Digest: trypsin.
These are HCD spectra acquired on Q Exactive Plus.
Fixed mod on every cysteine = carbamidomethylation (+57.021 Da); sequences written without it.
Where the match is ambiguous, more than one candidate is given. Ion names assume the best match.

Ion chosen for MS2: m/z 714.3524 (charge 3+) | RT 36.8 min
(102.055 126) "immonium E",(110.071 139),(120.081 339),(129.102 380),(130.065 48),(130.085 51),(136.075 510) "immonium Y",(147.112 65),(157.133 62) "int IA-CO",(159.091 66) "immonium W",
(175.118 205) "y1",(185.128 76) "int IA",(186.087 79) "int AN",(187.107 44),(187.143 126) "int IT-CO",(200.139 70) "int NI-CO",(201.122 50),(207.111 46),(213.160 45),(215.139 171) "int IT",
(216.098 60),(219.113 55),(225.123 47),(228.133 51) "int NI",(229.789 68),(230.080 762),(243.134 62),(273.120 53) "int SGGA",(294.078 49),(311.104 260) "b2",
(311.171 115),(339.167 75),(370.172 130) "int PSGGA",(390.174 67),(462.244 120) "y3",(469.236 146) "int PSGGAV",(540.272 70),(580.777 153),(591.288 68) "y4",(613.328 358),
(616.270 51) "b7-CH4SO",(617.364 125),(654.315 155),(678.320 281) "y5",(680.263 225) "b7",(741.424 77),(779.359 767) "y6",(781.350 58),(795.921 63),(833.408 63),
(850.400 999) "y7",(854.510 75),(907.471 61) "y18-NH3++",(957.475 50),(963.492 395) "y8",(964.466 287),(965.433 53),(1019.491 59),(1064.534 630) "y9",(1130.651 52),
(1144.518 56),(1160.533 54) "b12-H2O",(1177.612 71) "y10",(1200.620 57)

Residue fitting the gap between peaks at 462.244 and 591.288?
A difference of 129.044 is observed; it matches glutamate (E), residue mass 129.043.

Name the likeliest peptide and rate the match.
YM[+15.9949]PSGGAVANITIATSETWR [99%]

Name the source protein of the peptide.
Single-stranded DNA-binding protein (ssb, Q9KUW2), residues 23 to 42.

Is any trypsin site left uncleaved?
No missed sites.

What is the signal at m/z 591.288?
The m/z 591.288 peak is y4, meaning the last 4 residues (ETWR), charge 1+.